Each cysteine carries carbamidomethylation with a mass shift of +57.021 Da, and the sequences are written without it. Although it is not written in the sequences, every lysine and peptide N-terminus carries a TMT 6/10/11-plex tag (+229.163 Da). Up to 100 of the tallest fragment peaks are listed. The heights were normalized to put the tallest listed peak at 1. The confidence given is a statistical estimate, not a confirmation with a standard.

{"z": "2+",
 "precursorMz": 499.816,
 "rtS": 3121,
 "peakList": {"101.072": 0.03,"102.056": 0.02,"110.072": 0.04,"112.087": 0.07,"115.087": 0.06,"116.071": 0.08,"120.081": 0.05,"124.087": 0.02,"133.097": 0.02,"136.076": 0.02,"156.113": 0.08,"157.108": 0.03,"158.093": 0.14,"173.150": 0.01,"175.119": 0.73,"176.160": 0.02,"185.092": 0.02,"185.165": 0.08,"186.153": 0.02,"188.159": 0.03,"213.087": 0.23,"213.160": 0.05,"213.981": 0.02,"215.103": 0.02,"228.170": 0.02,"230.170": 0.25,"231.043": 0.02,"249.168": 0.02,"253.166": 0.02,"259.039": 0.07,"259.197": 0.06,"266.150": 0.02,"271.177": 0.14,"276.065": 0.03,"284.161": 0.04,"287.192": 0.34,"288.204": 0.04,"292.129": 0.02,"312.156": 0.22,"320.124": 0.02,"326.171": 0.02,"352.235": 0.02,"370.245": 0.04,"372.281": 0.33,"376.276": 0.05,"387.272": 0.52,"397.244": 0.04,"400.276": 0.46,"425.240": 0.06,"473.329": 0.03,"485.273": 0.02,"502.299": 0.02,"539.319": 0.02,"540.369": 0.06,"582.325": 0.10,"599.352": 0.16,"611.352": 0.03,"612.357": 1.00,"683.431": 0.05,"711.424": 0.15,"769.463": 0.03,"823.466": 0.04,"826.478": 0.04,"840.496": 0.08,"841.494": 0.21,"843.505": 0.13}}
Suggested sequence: GIPN[Deamidated]VLR
Reliability: 99%
Bonds covered: 6 of 6; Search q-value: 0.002; Species: Mus musculus; Neutral mass: 997.617 Da
Ion assignments:
612.357,b4
175.119,y1
387.272,y3
400.276,b2
287.192,b1
372.281,a2
230.170,tag ion
213.087,int PN[Deamidated]
312.156,int PN[Deamidated]V
599.352,y5
711.424,b5
271.177,y2-NH3
158.093,y1-NH3
582.325,y5-NH3
185.165,int VL-CO
112.087,imm R-NH3
425.240,int IPN[Deamidated]V
259.197,a1
683.431,a5
213.160,int VL
288.204,y2
370.245,y3-NH3
157.108,y1-H2O
485.273,y4-NH3
185.092,int PN[Deamidated]-CO
502.299,y4
326.171,int IPN[Deamidated]
215.103,int N[Deamidated]V

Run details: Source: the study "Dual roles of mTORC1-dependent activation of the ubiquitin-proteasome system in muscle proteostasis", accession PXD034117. The biological material was derived from Mus musculus. Sample details: material: skeletal muscle. The protein sample was treated with trypsin for digestion. Acquisition instrument: Q Exactive HF.